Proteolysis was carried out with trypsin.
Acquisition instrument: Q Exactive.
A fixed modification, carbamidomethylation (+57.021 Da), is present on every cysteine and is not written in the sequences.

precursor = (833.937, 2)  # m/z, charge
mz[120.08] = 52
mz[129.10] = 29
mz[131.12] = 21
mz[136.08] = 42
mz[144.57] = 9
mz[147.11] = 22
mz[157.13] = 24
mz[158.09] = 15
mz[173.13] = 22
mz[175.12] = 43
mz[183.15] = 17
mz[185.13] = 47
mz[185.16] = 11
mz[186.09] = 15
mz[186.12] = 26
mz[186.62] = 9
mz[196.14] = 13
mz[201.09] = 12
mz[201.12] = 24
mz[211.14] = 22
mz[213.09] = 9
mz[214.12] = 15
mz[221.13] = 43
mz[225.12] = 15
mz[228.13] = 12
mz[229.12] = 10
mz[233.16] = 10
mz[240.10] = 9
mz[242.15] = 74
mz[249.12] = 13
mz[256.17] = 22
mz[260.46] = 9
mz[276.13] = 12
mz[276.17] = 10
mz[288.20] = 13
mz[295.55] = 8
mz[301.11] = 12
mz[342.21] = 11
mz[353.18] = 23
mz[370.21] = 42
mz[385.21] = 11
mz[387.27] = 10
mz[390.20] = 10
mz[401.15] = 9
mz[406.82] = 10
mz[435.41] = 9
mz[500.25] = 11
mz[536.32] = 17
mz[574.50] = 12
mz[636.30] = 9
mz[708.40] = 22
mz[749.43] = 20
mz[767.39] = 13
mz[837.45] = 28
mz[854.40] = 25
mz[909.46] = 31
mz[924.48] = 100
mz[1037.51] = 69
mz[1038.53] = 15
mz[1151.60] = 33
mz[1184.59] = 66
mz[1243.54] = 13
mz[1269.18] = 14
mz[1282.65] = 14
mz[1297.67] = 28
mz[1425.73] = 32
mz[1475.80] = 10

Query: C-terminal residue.
R (arginine).

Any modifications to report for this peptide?
Nope.

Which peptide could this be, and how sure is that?
LQQLFQCSQFVIR [0.99]

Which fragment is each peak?
m/z 120.08: F immonium
m/z 158.09: y1-17
m/z 175.12: y1
m/z 225.12: b2-17
m/z 242.15: b2
m/z 288.20: y2
m/z 342.21: a3
m/z 353.18: b3-17
m/z 370.21: b3
m/z 387.27: y3
m/z 749.43: y6
m/z 909.46: y7
m/z 1037.51: y8
m/z 1184.59: y9
m/z 1297.67: y10
m/z 1425.73: y11

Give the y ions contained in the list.
y1, y2, y3, y6, y7, y8, y9, y10 and y11.